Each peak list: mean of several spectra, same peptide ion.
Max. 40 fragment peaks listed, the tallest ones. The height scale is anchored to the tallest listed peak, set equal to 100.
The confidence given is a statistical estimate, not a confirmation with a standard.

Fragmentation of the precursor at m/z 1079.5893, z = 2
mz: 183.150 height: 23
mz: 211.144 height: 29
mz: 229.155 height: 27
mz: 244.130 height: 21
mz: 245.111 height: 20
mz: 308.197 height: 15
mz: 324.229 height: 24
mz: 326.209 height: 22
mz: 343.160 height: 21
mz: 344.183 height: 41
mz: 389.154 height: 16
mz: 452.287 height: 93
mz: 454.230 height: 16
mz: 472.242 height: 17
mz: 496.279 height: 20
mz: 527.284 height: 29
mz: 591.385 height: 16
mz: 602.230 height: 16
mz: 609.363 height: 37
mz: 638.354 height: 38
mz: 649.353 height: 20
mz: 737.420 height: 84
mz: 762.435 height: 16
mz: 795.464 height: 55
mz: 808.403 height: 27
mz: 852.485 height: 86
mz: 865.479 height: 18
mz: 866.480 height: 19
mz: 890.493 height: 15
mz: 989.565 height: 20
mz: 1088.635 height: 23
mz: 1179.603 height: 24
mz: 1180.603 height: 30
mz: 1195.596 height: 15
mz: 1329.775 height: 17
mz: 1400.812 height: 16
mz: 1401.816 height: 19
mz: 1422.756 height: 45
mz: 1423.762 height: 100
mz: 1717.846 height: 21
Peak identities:
  649.353 y7
  762.435 y8
  890.493 y9
  989.565 y10
  1088.635 y11
  1329.775 y13
  1400.812 y14
  1401.816 y14 M+1
Matches: {"ATSELQQAQIVVQLGSSLTGK": "90%"}
PTMs: none | Formula: C92H160N26O33 | Calculated monoisotopic mass: 2157.1641 Da | Cleavages seen: 7 of 20 | Protein: 2-succinyl-5-enolpyruvyl-6-hydroxy-3-cyclohexene-1-carboxylate synthase (menD, P17109) | Position in protein: 272-292 | Species: Escherichia coli | Stretches of unproven order: A1-Q7, Q9-I10, G15-K21

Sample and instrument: The specimen is from Escherichia coli. Fragmented using HCD.